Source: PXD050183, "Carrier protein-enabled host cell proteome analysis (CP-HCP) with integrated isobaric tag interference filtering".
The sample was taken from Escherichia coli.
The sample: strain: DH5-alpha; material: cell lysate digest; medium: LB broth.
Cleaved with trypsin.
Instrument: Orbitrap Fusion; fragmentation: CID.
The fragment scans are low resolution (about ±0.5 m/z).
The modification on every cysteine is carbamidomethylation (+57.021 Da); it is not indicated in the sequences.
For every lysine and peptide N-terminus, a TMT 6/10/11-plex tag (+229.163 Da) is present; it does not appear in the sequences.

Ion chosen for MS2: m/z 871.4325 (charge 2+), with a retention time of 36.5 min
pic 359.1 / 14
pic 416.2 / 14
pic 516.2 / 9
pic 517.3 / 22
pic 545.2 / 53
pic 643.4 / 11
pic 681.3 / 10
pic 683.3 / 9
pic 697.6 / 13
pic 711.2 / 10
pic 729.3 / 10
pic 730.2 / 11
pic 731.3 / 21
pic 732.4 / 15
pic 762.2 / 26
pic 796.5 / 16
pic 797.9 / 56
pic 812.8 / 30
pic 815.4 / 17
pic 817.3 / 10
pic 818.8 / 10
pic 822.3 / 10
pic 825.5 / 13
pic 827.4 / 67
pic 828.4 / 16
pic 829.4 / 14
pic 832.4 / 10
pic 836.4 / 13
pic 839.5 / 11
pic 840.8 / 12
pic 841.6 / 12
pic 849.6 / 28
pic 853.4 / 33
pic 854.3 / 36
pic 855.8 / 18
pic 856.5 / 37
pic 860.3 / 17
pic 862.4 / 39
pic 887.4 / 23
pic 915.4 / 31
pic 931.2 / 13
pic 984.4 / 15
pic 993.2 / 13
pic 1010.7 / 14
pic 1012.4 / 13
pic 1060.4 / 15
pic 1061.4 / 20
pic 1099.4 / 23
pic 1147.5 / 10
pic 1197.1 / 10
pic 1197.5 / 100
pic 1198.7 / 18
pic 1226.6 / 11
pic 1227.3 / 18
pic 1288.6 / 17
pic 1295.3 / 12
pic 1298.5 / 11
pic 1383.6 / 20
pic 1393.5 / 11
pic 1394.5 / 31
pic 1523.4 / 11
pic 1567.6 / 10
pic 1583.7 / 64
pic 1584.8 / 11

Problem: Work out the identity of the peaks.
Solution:
  643.4 y6
  730.2 y7 +S
  827.4 y8 +P
  1197.5 y11 +PSW
  1383.6 y13 +GE
  359.1 b1 +E
  416.2 b2 +G
  545.2 b3 +E
  729.3 b5 +PS
  915.4 b6 +W
  1012.4 b7 +P
  1099.4 b8 +S
  1567.6 b13
  711.2 b5-H2O
  517.3 a3
  887.4 a6
  984.4 a7
  862.4 prec-H2O^2
  828.4 y8 iso1
  1198.7 y11 iso1

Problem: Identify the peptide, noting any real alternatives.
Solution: EGEPSWPSPWGAGR, 99%

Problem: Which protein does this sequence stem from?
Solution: Cysteine--tRNA ligase (cysS, Q8XCT9), residues 189 to 202.

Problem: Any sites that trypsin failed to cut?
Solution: Count: 0.

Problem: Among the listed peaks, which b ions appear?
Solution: b1, b2, b3, b5, b6, b7, b8 and b13.

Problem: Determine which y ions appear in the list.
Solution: y6, y7, y8, y11 and y13.